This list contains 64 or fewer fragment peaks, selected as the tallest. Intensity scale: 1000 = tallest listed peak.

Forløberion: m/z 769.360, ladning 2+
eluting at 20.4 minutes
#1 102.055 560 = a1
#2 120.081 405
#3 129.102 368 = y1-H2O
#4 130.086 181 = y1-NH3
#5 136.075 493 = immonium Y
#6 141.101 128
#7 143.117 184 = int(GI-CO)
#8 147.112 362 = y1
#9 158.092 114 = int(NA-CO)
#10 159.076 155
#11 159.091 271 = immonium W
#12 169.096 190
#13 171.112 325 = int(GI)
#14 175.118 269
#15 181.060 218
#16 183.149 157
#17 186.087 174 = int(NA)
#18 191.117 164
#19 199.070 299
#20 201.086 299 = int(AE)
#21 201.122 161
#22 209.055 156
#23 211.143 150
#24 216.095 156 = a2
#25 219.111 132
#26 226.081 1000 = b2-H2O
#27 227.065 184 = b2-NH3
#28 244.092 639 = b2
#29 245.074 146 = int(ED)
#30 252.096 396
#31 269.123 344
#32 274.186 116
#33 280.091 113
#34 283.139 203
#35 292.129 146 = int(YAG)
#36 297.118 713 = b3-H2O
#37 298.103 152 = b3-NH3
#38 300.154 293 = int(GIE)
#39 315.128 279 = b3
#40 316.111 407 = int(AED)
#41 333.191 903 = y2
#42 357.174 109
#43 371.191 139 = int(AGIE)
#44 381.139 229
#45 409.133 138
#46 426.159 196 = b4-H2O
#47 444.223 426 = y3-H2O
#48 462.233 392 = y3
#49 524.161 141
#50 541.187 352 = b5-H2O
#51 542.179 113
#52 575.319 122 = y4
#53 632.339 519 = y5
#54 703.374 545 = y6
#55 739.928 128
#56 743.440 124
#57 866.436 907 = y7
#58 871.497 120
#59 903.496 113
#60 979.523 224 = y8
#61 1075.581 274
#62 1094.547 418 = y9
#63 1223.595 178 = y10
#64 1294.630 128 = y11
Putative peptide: ENAEDIYAGIEWK
Probability correct: 0.99
Alternative assignments: none found
Modifications: none | Calculated mass: 1536.7096 Da | Backbone bonds with an ion: 11 of 12 | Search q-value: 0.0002 | Measured neutral mass: 1536.705 Da | Stretches of unproven order: E1-N2

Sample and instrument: Proteolytic enzyme: trypsin. Fragmentation: HCD; instrument: Q Exactive HF.